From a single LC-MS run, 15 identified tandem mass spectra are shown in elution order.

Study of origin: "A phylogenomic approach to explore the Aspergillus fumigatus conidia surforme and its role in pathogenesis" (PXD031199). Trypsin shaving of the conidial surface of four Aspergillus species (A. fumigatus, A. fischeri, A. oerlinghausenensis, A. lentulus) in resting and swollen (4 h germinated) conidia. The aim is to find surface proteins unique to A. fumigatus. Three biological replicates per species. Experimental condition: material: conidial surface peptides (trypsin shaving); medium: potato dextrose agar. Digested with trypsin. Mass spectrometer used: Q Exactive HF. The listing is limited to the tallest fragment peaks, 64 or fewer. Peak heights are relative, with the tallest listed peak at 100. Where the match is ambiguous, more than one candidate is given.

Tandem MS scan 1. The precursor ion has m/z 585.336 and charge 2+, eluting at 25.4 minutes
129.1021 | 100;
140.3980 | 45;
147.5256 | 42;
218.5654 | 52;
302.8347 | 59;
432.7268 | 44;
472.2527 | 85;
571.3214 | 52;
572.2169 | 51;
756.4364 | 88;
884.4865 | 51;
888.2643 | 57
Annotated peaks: 472.2527 y4, 571.3214 y5, 756.4364 y7, 884.4865 y8
Matches: {"TAIQGKVPAER": "high"}
Modifications: none | Formula: C50H88N16O16 | From protein: Hydrophobic surface binding protein A-domain-containing protein (ALT_0314, A0AAN6BRX2)

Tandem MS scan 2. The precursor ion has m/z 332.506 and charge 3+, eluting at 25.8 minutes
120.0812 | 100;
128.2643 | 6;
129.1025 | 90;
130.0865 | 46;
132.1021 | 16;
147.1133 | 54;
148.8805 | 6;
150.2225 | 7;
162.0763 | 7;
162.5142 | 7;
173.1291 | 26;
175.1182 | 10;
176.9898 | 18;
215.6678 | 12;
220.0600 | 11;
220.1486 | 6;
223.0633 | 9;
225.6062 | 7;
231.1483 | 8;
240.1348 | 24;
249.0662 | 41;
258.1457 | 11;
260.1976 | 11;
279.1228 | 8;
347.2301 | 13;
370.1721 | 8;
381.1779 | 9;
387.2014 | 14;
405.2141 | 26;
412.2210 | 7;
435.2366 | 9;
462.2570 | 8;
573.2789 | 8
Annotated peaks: 147.1133 y1, 260.1976 y2, 347.2301 y3, 462.2570 y4, 258.1457 b2, 405.2141 b3, 129.1025 y1-H2O, 130.0865 y1-NH3, 240.1348 b2-H2O, 387.2014 b3-H2O, 120.0812 F immonium
Matches: {"KEFEDSIK": "very high"}
Modifications: none | Formula: C44H70N10O16

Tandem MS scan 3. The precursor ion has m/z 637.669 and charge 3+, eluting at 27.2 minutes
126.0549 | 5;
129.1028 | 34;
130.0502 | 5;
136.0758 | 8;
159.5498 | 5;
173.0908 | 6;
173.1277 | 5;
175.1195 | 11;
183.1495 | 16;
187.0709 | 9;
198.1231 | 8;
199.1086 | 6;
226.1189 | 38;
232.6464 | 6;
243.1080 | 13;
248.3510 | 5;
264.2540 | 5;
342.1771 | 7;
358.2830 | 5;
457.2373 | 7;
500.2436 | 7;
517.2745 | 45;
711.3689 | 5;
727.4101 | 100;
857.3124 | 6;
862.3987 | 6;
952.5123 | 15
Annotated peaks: 175.1195 y1, 517.2745 y5, 727.4101 y7, 952.5123 y9, 243.1080 b3, 342.1771 b4, 500.2436 y5-NH3, 187.0709 internal-EG, 198.1231 internal-PQ-CO, 199.1086 internal-TP, 226.1189 internal-PQ
Matches: {"GANVKEGTTTPQPIPSGTR": "high"}
Modifications: none | Formula: C80H135N25O29

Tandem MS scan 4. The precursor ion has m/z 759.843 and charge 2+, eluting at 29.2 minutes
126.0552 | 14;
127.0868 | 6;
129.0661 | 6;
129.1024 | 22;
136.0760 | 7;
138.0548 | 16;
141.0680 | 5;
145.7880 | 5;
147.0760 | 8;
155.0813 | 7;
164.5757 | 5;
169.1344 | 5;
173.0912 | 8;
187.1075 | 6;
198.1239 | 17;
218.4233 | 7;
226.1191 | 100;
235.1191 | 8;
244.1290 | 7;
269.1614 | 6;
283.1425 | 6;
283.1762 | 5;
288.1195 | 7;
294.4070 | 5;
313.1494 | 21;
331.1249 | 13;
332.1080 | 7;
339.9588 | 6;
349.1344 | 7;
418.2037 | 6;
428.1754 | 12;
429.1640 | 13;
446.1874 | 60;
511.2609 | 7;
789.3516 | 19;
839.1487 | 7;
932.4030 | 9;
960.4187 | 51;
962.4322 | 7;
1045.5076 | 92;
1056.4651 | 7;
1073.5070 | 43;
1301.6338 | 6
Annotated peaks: 349.1344 y3, 446.1874 y4, 511.2609 b5, 789.3516 b7, 960.4187 b9, 1073.5070 b10, 331.1249 y3-H2O, 332.1080 y3-NH3, 428.1754 y4-H2O, 429.1640 y4-NH3, 1056.4651 b10-NH3, 1045.5076 a10, 313.1494 internal-PQS, 136.0760 Y immonium
Matches: {"PRGAEYDNGIPQSD": "high"}
Modifications: none | Formula: C63H95N19O25

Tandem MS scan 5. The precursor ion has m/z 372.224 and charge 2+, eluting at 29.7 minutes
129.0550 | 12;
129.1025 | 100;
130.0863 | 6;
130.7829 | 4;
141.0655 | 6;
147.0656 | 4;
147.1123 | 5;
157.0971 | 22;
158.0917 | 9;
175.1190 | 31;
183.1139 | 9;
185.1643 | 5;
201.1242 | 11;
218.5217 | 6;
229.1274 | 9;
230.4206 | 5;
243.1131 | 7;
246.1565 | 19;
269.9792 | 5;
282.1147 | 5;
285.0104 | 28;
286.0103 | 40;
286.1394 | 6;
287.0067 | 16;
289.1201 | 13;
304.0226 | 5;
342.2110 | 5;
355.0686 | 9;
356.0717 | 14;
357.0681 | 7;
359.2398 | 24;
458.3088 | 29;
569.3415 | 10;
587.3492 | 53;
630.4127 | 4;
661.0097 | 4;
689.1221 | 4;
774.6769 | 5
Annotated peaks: 175.1190 y1, 246.1565 y2, 359.2398 y3, 458.3088 y4, 587.3492 y5, 157.0971 b2, 286.1394 b3, 158.0917 y1-NH3, 229.1274 y2-NH3, 342.2110 y3-NH3, 569.3415 y5-H2O, 129.1025 a2
Matches: {"GVEVIAR": "very high"}
Modifications: none | Formula: C32H58N10O10

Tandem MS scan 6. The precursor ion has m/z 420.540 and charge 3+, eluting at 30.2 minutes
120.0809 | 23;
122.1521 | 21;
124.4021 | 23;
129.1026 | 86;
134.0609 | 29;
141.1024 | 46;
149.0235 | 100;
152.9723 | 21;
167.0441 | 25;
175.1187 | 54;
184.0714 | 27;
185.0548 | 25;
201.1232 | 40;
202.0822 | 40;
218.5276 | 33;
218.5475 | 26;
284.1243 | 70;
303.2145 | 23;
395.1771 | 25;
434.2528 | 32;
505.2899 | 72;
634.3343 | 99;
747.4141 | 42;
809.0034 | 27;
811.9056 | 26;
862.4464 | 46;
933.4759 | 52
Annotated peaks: 175.1187 y1, 303.2145 y2, 434.2528 y3, 505.2899 y4, 634.3343 y5, 747.4141 y6, 862.4464 y7, 933.4759 y8, 202.0822 a2, 284.1243 internal-DPA
Matches: {"NDPADIEAMKR": "very high"}
Modifications: none | Formula: C51H86N16O19S

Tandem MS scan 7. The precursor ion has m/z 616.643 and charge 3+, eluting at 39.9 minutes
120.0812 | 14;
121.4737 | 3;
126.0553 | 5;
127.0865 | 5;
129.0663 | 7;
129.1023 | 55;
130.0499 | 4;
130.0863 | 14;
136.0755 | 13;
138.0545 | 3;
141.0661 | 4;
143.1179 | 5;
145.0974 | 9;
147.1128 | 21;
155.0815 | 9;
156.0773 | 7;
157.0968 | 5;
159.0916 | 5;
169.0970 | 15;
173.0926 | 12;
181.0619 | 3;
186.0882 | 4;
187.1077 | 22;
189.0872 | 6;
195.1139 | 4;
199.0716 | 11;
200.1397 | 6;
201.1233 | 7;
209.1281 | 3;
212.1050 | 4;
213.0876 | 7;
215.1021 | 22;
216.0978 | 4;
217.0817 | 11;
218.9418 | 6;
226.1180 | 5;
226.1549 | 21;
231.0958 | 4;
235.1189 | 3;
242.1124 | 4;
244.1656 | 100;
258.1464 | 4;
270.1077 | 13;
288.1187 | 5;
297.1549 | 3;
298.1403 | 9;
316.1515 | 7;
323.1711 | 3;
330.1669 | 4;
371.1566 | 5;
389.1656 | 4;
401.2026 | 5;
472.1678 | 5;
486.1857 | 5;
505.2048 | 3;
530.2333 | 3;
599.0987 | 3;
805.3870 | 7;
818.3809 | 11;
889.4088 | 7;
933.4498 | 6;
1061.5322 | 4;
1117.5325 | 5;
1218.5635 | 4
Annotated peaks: 147.1128 y1, 244.1656 y2, 805.3870 y7, 933.4498 y8, 1061.5322 y9, 215.1021 b2, 316.1515 b3, 129.1023 y1-H2O, 130.0863 y1-NH3, 226.1549 y2-H2O, 298.1403 b3-H2O, 187.1077 a2, 270.1077 internal-DTA-H2O, 288.1187 internal-DTA, 330.1669 internal-TDL, 389.1656 internal-DTAT, 401.2026 internal-ATDL, 505.2048 internal-QNFD, 120.0812 F immonium
Matches: {"VDTATDLAKQGQNFDPK": "high"}
Modifications: none | Formula: C79H126N22O29

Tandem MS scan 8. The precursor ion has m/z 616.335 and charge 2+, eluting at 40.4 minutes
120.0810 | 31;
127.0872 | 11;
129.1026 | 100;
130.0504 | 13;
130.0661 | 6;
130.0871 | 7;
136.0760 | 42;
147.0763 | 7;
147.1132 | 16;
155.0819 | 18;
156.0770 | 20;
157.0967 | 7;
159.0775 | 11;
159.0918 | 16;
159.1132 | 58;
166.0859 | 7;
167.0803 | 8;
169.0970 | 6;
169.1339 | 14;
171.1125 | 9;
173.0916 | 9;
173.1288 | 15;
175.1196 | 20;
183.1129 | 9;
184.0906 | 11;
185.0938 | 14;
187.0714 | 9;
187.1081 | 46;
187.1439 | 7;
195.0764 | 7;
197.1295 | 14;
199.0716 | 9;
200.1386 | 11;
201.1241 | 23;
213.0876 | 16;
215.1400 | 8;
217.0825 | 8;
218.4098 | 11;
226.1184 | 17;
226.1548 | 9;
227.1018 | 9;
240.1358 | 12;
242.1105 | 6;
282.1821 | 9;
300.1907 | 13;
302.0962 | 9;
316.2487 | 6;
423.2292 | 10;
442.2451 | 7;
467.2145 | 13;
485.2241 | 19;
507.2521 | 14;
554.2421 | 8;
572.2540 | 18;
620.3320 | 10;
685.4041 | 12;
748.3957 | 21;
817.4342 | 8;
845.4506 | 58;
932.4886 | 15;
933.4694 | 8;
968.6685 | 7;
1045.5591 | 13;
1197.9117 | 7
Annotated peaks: 175.1196 y1, 507.2521 y5, 620.3320 y6, 748.3957 y8, 845.4506 y9, 423.2292 y9^2, 932.4886 y10, 1045.5591 y11, 187.1081 b2, 300.1907 b3, 169.0970 b2-H2O, 282.1821 b3-H2O, 159.1132 a2, 226.1184 internal-PGA
Matches: {"SVLSPGALSGTSR": "very high"}
Modifications: none | Formula: C51H90N16O19

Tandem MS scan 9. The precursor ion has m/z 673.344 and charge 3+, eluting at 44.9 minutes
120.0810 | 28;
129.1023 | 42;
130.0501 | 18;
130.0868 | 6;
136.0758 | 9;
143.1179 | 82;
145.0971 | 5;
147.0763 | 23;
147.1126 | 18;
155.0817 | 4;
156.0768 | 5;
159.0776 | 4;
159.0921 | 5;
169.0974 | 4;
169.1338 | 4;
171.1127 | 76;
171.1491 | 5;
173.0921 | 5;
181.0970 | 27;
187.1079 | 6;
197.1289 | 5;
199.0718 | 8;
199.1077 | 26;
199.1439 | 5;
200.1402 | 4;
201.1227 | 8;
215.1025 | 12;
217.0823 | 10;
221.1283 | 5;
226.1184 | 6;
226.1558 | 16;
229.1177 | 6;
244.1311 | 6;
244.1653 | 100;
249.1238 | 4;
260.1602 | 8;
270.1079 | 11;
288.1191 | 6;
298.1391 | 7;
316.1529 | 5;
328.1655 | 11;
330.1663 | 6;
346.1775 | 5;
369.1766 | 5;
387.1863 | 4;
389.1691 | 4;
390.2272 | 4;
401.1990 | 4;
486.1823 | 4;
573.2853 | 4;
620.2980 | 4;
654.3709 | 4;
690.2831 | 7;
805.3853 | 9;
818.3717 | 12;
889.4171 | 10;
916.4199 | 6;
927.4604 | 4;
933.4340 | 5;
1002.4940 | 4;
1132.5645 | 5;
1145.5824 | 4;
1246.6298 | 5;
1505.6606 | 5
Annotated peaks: 147.1126 y1, 244.1653 y2, 620.2980 y5, 805.3853 y7, 933.4340 y8, 1132.5645 y10, 171.1127 b2, 129.1023 y1-H2O, 130.0868 y1-NH3, 226.1558 y2-H2O, 916.4199 y8-NH3, 927.4604 b18-H2O^2, 143.1179 a2, 145.0971 internal-TA-CO, 155.0817 internal-TA-H2O, 171.1491 internal-VV-CO, 173.0921 internal-TA, 187.1079 internal-VD-CO, 199.0718 internal-DT-H2O, 199.1439 internal-VV, 200.1402 internal-AK, 201.1227 internal-DL-CO, 215.1025 internal-VD, 217.0823 internal-DT, 229.1177 internal-DL, 270.1079 internal-DTA-H2O, 288.1191 internal-DTA, 330.1663 internal-TDL, 387.1863 internal-VDTA, 389.1691 internal-DTAT, 120.0810 F immonium
Matches: {"AVVDTATDLAKQGQNFDPK": "high"}
Modifications: none | Formula: C87H140N24O31

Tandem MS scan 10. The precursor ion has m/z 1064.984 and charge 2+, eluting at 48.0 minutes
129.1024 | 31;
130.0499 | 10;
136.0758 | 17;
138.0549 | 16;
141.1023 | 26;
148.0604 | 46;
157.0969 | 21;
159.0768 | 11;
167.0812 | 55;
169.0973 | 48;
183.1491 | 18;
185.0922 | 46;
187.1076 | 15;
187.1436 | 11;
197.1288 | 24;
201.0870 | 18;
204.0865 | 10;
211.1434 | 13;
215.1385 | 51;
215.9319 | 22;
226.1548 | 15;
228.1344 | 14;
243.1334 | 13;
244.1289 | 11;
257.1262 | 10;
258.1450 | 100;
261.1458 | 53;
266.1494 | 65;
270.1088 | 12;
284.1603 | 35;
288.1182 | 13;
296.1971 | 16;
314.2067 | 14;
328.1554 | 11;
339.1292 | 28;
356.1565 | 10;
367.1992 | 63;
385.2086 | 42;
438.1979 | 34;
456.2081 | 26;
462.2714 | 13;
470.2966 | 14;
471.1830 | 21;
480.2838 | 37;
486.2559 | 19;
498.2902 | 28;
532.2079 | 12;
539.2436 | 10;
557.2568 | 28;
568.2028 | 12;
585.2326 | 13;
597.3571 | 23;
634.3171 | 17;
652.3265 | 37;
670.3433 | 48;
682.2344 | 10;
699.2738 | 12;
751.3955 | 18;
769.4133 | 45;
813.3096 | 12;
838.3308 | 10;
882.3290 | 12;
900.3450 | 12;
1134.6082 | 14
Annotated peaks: 148.0604 y1, 261.1458 y2, 270.1088 b3, 456.2081 b5, 557.2568 b6, 670.3433 b7, 769.4133 b8, 130.0499 y1-H2O, 243.1334 y2-H2O, 339.1292 b4-H2O, 438.1979 b5-H2O, 539.2436 b6-H2O, 652.3265 b7-H2O, 751.3955 b8-H2O, 266.1494 internal-PSV-H2O, 284.1603 internal-PSV, 288.1182 internal-SAE, 296.1971 internal-VTL-H2O, 314.2067 internal-VTL, 356.1565 internal-PSGN, 385.2086 internal-PSVT, 471.1830 internal-PSGND, 498.2902 internal-PSVTL, 597.3571 internal-PSVTLV
Matches: {"GDPSVTLVGGPSGNDGGNSAEIE": "high"}
Modifications: none | Formula: C86H137N25O38

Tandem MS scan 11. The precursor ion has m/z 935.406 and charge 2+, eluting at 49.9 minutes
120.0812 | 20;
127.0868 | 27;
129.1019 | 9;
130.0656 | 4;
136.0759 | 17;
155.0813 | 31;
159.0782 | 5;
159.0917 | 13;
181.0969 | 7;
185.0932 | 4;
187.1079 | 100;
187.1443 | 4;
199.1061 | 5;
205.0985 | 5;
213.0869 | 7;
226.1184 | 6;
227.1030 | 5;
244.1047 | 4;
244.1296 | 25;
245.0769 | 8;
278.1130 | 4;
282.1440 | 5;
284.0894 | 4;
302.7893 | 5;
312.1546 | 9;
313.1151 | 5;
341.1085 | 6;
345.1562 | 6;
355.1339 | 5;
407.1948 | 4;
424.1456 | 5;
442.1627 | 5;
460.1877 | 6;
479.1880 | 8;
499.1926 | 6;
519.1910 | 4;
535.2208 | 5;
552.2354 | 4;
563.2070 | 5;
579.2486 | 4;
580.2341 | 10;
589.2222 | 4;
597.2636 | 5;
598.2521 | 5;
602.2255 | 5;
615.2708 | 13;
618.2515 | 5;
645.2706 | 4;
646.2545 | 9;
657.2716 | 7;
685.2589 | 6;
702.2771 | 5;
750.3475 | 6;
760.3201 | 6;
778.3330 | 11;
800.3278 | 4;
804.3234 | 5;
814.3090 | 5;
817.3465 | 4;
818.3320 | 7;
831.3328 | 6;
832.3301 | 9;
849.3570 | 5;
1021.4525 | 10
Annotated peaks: 187.1079 y2, 244.1296 y3, 407.1948 y4, 1021.4525 y11, 205.0985 b2, 849.3570 b8, 226.1184 y3-H2O, 589.2222 b6-NH3, 645.2706 b7-H2O, 646.2545 b7-NH3, 831.3328 b8-H2O, 832.3301 b8-NH3, 127.0868 internal-GP-CO, 155.0813 internal-GP, 159.0782 internal-TG, 278.1130 internal-NY, 345.1562 internal-TGW, 120.0812 F immonium, 136.0759 Y immonium, 159.0917 W immonium
Matches: {"FGNGETGWPTTGGSNYGPA": "high"}
Modifications: none | Formula: C82H112N22O29

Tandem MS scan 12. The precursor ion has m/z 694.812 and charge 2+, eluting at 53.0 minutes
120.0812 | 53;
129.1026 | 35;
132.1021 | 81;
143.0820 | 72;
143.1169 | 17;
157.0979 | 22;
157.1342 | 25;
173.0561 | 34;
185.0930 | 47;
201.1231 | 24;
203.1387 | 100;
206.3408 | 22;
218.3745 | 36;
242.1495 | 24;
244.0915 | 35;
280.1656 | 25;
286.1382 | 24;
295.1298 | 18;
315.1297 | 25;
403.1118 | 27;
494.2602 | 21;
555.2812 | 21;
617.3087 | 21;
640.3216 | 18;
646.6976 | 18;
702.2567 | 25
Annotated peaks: 132.1021 y1, 203.1387 y2, 173.0561 b2, 403.1118 b4, 702.2567 b7, 242.1495 internal-AVA, 244.0915 internal-DAG, 286.1382 internal-DAV, 315.1297 internal-AGDA
Matches: {"GDDDLDAGDAVAAAL": "high"}
Modifications: none | Formula: C56H89N15O26

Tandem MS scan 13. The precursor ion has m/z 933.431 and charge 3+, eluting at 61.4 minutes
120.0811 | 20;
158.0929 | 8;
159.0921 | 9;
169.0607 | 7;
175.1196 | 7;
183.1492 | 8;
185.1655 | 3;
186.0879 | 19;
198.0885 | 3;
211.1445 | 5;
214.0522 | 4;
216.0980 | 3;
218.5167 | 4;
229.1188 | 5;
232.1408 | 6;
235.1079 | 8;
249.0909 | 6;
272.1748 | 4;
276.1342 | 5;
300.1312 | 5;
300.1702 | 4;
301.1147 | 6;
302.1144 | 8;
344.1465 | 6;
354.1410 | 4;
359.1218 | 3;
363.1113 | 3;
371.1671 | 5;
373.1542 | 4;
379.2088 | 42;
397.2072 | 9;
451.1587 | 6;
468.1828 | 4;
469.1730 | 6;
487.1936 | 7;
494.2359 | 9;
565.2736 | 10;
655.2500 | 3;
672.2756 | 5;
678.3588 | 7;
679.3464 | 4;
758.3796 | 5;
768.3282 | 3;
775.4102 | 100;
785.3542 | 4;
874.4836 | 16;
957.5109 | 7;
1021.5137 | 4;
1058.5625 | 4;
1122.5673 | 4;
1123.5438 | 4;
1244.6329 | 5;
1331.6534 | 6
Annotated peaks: 175.1196 y1, 232.1408 y2, 379.2088 y3, 494.2359 y4, 565.2736 y5, 678.3588 y6, 775.4102 y7, 874.4836 y8, 1021.5137 y9, 1122.5673 y10, 186.0879 b2, 300.1312 b3, 371.1671 b4, 672.2756 b6, 785.3542 b7, 758.3796 y7-NH3, 957.5109 y9-CH4SO, 1058.5625 y10-CH4SO, 1244.6329 y12-CH4SO, 1331.6534 y13-CH4SO, 169.0607 b2-NH3, 354.1410 b4-NH3, 468.1828 b5-H2O, 469.1730 b5-NH3, 655.2500 b6-NH3, 768.3282 b7-NH3, 158.0929 a2, 183.1492 internal-PL-CO, 198.0885 internal-QS-H2O, 211.1445 internal-PL, 216.0980 internal-QS, 229.1188 internal-VE, 249.0909 internal-TM[Oxidation], 272.1748 internal-WI-CO, 276.1342 internal-FQ, 300.1702 internal-WI, 301.1147 internal-NAD, 302.1144 internal-DW, 344.1465 internal-VED, 373.1542 internal-ADW, 397.2072 internal-PLAD, 487.1936 internal-NADW, 120.0811 F immonium, 159.0921 W immonium
Matches: {"GQNADWIVEDFQSGETM[Oxidation]VPLADFGR": "very high"}
Modifications: oxidation on M17 | Formula: C122H180N32O42S

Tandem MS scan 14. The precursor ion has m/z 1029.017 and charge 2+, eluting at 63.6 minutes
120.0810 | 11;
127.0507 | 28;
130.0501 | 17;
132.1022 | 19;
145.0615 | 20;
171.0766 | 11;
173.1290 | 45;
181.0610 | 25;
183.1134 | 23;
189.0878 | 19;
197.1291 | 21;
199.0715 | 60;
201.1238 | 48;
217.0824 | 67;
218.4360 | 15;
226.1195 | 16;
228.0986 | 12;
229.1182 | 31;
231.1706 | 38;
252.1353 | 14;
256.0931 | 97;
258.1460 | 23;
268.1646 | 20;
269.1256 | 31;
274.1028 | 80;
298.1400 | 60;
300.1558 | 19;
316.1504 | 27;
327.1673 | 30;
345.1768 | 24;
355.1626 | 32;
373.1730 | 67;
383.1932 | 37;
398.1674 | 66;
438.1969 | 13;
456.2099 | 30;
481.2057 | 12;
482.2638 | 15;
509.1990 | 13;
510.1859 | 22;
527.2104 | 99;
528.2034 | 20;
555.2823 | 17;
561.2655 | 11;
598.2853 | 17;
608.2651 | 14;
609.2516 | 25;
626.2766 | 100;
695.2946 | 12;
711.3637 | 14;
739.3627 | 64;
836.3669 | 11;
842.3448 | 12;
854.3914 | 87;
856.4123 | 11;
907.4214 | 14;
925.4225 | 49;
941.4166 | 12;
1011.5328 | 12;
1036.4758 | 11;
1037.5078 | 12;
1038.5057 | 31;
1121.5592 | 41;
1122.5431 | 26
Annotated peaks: 132.1022 y1, 231.1706 y2, 217.0824 b2, 316.1504 b3, 842.3448 b8, 941.4166 b9, 199.0715 b2-H2O, 298.1400 b3-H2O, 695.2946 b7-H2O, 189.0878 a2
Matches: {"ESVPGNEEVIDAITVGSEVL": "high"}
Modifications: none | Formula: C88H145N21O35

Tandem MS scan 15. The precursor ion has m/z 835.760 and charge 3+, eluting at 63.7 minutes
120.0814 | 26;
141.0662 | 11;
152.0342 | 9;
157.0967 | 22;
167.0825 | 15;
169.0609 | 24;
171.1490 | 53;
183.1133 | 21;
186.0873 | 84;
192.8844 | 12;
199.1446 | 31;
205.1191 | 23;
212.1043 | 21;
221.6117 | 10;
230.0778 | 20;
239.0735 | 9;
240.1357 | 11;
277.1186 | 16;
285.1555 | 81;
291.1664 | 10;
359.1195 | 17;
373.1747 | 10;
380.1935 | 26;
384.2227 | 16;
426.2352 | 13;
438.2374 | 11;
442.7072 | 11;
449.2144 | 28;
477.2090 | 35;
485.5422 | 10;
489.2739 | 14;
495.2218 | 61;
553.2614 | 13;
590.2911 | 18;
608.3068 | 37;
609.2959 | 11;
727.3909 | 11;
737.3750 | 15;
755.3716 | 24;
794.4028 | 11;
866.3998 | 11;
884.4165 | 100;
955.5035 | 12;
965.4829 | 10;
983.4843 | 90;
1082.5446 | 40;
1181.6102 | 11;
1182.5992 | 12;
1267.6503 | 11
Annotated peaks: 291.1664 y3, 438.2374 y4, 553.2614 y5, 737.3750 y7, 794.4028 y8, 230.0778 b2, 359.1195 b3, 120.0814 F immonium
Matches: {"NDELSSIDLPSLQVVTGAIDFSGK": "high"}
Modifications: none | Formula: C109H177N27O40 | From protein: Protein ecm33 (CNMCM8927_002408, A0AAN5YUK0)